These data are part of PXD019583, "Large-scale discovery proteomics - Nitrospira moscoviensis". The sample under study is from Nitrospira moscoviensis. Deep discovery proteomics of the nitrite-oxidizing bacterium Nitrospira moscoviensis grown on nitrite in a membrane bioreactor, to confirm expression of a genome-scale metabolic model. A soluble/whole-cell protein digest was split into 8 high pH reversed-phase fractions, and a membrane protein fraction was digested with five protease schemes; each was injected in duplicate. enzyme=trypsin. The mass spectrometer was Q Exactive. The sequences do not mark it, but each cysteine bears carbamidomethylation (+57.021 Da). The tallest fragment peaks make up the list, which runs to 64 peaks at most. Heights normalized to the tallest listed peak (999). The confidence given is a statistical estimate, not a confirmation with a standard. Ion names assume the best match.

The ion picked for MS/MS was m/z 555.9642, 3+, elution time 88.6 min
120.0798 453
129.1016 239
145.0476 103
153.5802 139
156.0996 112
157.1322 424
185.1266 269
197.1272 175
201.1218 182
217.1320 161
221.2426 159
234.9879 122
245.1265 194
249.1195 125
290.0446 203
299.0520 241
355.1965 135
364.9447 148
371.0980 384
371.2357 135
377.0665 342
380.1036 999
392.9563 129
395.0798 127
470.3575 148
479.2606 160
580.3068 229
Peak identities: 479.2606 [y4], 580.3068 [y5], 185.1266 [b2], 129.1016 [y1-H2O], 201.1218 [y2-NH3], 157.1322 [a2], 120.0798 [imm(F)]
Possible sequences:
- ALSLTPFAGDITFNAK 0.60
Neutral mass: 1664.871 Da